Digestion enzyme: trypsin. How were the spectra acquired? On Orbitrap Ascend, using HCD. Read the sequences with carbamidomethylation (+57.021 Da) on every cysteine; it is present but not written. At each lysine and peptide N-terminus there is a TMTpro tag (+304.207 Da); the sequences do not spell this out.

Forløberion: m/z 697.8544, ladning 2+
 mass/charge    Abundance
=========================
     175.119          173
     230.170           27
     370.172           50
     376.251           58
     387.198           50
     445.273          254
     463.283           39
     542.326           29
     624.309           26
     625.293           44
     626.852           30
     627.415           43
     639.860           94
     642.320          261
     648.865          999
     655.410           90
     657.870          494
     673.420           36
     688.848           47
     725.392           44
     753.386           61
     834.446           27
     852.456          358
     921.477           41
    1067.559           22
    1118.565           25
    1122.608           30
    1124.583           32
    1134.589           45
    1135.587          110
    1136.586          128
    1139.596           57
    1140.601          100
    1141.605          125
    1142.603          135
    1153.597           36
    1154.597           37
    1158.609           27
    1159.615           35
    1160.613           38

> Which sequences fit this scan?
{"AS(ph)PIPGTPDR": 0.99}

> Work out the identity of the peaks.
* 175.119 = y1+
* 387.198 = y3+
* 642.320 = y6+
* 852.456 = y8+
* 376.251 = b1+
* 753.386 = b4+
* 370.172 = y3-NH3+
* 624.309 = y6-H2O+
* 625.293 = y6-NH3+
* 834.446 = y8-H2O+
* 921.477 = y9-H3PO4+
* 445.273 = b2-H3PO4+
* 542.326 = b3-H3PO4+
* 655.410 = b4-H3PO4+
* 1122.608 = b9-H3PO4+
* 725.392 = a4+
* 648.865 = precursor-H3PO4++
* 688.848 = precursor-H2O++

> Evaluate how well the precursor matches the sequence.
Calculation gives m/z 697.8536, hence an error of +1.1 ppm.